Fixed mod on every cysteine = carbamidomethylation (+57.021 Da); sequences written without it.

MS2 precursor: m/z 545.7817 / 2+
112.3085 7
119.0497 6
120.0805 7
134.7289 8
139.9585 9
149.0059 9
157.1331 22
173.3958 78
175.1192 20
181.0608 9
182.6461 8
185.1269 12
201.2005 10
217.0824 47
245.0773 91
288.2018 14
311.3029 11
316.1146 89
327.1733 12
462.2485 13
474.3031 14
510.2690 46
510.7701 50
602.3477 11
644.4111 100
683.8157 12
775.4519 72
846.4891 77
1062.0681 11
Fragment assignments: 644.4111 (y6) | 245.0773 (b2) | 316.1146 (b3) | 846.4891 (y8) | 775.4519 (y7) | 217.0824 (a2) | 175.1192 (y1) | 474.3031 (y4) | 288.2018 (y2)
Best match: DEAMVASVLR (99%)
Modifications: none
Calculated mass: 1089.5488 Da
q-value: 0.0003
Source protein: Succinate--CoA ligase [ADP-forming] subunit alpha (sucD, A0A0D8FSZ0)
Organism: Ferrimicrobium acidiphilum
Residues whose order the peaks leave open: D1-E2, V5-A6, S7-V8

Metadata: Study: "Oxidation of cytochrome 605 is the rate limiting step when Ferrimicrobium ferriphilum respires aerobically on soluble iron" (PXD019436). The biological material was derived from Ferrimicrobium acidiphilum DSM 19497. Sample details: run type: fraction series; strain: DSM 19497; material: cells; fraction: basic reverse phase fraction 07. Proteins were digested with trypsin. Peptides were fragmented with HCD and the spectra were recorded on Orbitrap Fusion.